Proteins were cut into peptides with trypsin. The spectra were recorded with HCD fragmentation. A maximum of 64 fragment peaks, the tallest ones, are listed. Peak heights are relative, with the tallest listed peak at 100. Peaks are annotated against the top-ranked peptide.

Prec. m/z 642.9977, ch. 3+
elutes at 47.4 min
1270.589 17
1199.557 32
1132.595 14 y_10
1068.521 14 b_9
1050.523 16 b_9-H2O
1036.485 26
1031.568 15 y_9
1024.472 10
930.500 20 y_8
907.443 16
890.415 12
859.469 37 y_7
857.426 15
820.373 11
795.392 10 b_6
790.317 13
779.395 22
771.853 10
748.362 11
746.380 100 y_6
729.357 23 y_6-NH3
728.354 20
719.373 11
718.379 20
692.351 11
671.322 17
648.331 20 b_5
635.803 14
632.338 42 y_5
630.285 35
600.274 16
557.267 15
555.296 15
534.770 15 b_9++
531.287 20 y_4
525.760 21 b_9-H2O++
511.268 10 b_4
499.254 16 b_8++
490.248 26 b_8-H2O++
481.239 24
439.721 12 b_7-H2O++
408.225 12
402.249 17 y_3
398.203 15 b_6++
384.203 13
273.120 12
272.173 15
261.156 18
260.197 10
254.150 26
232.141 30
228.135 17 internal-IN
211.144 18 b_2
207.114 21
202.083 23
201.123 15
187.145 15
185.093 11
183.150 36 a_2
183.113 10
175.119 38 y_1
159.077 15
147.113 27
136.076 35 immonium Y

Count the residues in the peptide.
16 residues long.

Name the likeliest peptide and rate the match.
1. PLYHHFTTAINTENIR, confident